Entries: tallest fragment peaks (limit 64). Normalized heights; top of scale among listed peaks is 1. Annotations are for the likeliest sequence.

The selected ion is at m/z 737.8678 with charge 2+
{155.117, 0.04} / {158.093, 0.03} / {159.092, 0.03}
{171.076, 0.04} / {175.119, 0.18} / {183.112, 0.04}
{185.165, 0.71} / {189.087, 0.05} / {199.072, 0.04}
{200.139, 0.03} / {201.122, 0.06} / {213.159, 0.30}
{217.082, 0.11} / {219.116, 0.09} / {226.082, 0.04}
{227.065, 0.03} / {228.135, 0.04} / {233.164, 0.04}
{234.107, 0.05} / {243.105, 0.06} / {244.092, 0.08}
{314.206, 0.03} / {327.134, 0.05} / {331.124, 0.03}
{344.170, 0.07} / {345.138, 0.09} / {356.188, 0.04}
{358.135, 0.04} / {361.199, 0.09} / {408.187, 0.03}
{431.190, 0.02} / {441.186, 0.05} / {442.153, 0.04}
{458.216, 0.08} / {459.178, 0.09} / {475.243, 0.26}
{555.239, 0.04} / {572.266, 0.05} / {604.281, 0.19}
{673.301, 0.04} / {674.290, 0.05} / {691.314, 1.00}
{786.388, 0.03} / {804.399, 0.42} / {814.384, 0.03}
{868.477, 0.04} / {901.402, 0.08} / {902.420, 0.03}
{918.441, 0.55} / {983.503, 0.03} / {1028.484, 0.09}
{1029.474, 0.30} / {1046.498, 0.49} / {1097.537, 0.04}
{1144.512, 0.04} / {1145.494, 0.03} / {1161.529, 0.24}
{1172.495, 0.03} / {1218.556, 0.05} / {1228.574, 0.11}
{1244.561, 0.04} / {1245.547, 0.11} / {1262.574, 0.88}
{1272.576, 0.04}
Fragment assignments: y1 +R 175.119 | y2 +W 361.199 | y3 +N 475.243 | y4 +E 604.281 | y5 +S 691.314 | y6 +I 804.399 | y7 +N 918.441 | y8 +Q 1046.498 | y9 +D 1161.529 | y10 +T 1262.574 | b2 +LV 213.159 | b3 +T 314.206 | y1-NH3 158.093 | y2-NH3 344.170 | y3-NH3 458.216 | y5-H2O 673.301 | y5-NH3 674.290 | y6-H2O 786.388 | y8-H2O 1028.484 | y8-NH3 1029.474 | y9-H2O 2+ 572.266 | y10-H2O 1244.561 | y10-NH3 1245.547 | a2 185.165 | VT-H2O internal 183.112 | TD-CO internal 189.087 | TD-H2O internal 199.072 | NI-CO internal 200.139 | VT internal 201.122 | TD internal 217.082 | NI internal 228.135 | DQ internal 244.092 | SEN internal 331.124 | TDQ internal 345.138 | DQN internal 358.135 | Imm-W 159.092
Proposed peptides:
1. LVTDQNISENWR: 99%
Formula: C63H99N19O22
Theoretical neutral mass: 1473.7212 Da
Matched intensity: 84%
Bond coverage: 10 of 11
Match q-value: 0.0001
Measured neutral mass: 1473.721 Da
Stretches of unproven order: L1-V2

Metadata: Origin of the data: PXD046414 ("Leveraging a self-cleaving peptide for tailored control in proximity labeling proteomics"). Organism: Homo sapiens. Experimental condition: material: cells; extract: streptavidin pull-down of biotinylated proteins. Proteins were subjected to digestion with trypsin. What were the spectra measured on? Q Exactive HF. Multiply charged fragments may be listed at their singly charged m/z, since the data were charge-deconvoluted.